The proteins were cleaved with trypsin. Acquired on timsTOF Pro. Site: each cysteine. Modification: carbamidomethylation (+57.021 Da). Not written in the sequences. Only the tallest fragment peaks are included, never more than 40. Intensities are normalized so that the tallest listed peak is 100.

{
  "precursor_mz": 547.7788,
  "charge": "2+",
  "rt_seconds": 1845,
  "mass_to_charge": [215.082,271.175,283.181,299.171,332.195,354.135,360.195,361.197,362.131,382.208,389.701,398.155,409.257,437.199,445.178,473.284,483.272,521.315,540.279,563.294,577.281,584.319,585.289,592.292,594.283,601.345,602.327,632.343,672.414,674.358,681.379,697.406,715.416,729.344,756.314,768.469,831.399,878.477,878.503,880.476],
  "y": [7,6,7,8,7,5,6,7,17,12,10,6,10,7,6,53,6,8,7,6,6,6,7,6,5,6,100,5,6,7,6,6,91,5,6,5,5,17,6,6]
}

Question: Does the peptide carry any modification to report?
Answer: Yes, record deamidation on Q5.

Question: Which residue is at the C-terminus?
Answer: R (arginine).

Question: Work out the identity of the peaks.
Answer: 602.33 -> y5 | 715.42 -> y6 | 473.28 -> y4 | 878.48 -> y7 | 299.17 -> internal INA

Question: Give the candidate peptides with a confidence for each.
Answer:
#1 DTYLQ(deam)INAR (0.99)